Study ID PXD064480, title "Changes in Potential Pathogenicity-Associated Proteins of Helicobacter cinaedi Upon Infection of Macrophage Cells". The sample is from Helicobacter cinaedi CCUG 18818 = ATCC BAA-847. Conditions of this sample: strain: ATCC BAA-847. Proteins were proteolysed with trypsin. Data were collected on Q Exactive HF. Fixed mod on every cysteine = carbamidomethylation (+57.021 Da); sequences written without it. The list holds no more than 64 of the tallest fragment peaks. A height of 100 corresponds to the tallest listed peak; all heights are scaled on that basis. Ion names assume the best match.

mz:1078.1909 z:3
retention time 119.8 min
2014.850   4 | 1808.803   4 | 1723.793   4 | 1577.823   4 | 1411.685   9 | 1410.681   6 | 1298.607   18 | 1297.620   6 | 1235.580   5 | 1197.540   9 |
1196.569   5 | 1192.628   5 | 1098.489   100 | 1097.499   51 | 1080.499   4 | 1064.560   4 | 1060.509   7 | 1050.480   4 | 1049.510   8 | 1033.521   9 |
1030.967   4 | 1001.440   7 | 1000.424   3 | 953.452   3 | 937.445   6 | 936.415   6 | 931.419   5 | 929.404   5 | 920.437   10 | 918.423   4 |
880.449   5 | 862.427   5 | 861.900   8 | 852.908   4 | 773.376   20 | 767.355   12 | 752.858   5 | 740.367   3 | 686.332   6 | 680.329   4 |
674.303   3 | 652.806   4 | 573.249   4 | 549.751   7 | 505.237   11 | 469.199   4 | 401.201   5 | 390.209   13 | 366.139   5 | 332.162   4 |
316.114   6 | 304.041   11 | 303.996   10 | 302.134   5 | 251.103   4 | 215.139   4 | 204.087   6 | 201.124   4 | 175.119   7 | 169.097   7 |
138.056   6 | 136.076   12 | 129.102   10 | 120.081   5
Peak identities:
y1 +R	175.119
y3 +SQ	390.209
y4 +D	505.237
y8	1001.440
y9 +P	1098.489
y9²⁺	549.751
y10 +V	1197.540
y11 +T	1298.607
y12 +I	1411.685
b6	686.332
b7 +S	773.376
b8 +Y	936.415
b9 +L	1049.510
b11 +GE	1235.580
b16²⁺	861.900
b8-H2O	918.423
b12-H2O²⁺	652.806
b14-H2O²⁺	752.858
b16-H2O²⁺	852.908
internal PA	169.097
internal VT	201.124
internal IT	215.139
internal SY	251.103
internal TEA	302.134
internal EDA	316.114
internal PAY	332.162
internal VTEA	401.201
immonium F	120.081
immonium Y	136.076
Best candidate: LKEDAESYLGESVTEAVITVPAYFN[Deamidated]DSQR, 80%; else anything else, 20%
Observed mass: 3231.551 Da